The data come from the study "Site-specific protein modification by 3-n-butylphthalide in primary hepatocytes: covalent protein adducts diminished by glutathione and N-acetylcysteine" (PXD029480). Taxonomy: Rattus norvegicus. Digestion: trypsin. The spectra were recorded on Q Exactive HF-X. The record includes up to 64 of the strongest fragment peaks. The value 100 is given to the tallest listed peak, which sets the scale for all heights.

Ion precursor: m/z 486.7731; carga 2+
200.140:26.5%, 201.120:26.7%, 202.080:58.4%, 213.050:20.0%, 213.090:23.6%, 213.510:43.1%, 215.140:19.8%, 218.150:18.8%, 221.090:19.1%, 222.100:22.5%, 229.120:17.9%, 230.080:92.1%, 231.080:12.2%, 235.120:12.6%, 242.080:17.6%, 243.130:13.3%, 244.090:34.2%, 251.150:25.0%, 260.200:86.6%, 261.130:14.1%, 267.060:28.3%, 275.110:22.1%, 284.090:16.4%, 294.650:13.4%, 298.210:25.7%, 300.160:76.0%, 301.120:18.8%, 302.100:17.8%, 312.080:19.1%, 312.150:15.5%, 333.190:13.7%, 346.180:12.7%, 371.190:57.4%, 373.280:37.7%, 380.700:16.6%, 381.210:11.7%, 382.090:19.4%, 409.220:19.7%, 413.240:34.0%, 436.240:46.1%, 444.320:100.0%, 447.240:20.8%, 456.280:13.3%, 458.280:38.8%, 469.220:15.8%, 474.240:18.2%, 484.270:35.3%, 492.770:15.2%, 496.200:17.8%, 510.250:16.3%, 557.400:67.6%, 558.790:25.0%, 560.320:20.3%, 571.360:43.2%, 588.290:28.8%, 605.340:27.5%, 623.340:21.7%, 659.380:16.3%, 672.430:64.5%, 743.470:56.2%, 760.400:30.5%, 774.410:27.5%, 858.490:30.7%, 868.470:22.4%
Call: NDADIALLK 99%
PTMs: none; Precursor mass error: +3.0 ppm; Cleavages seen: 7 of 8; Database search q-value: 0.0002; Source protein: Plasminogen (Plg, Q01177); Organism: Rattus norvegicus; Order not shown by the fragments: L8-K9
Annotation: [(202.08, "a2"), (213.05, "b2-NH3"), (230.08, "b2"), (260.20, "y2"), (284.09, "b3-NH3"), (301.12, "b3"), (302.10, "int. DAD"), (373.28, "y3"), (413.24, "int. DIAL"), (444.32, "y4"), (557.40, "y5"), (672.43, "y6"), (743.47, "y7"), (858.49, "y8")]